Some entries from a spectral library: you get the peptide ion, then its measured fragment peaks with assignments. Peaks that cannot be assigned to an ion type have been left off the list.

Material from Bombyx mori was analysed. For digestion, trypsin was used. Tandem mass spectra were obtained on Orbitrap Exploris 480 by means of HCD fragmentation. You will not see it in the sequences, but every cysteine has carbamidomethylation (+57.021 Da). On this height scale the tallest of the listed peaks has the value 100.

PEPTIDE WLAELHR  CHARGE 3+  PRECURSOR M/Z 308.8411
102.055: 26 [Imm-E]
110.072: 30 [Imm-H]
112.087: 6 [Imm-R-NH3]
156.593: 20 [y2^2]
157.134: 39 [int(LA-CO)]
158.094: 8 [y1-NH3]
159.092: 100 [Imm-W]
173.093: 17 [int(AE-CO)]
175.119: 79 [y1]
185.129: 19 [int(LA)]
201.087: 12 [int(AE)]
213.136: 18 [y3^2]
268.651: 34 [y4-H2O^2]
272.177: 7 [a2]
277.658: 5 [y4^2]
294.168: 5 [y2-H2O]
295.152: 10 [y2-NH3]
303.165: 5 [parent-NH3^3]
312.179: 62 [y2]
313.178: 22 [y5^2]
425.263: 52 [y3]
536.296: 11 [y4-H2O]
554.306: 52 [y4]
607.334: 4 [y5-H2O]
608.322: 6 [y5-NH3]
625.343: 66 [y5]
Confidence in the match: confident

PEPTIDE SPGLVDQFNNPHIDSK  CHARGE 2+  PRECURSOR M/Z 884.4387
157.097: 37 [a2]
185.093: 31 [b2]
234.145: 42 [y2]
242.114: 100 [b3]
268.166: 25 [int(PGL)]
327.203: 72 [a4]
349.173: 45 [y3]
355.198: 62 [b4]
426.273: 21 [a5]
454.268: 38 [b5]
462.256: 25 [y4]
696.369: 96 [y6]
810.411: 19 [y7]
924.456: 28 [y8]
1071.527: 33 [y9]
1199.578: 18 [y10]
1314.611: 85 [y11]
1413.681: 56 [y12]
Confidence in the match: confident

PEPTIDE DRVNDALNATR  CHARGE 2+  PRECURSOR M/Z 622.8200
158.093: 13 [y1-NH3]
175.119: 63 [y1]
230.077: 11 [int(ND)]
255.110: 32 [b2-NH3]
259.141: 8 [y2-NH3]
272.136: 17 [b2]
556.798: 9 [y10-NH3^2]
565.309: 100 [y10^2]
600.276: 48 [b5]
614.313: 39 [parent-NH3^2]
645.370: 55 [y6]
671.307: 10 [b6]
760.402: 12 [y7]
784.400: 13 [b7]
874.442: 25 [y8]
898.445: 12 [b8]
973.510: 21 [y9]
1070.536: 9 [b10]
Confidence in the match: confident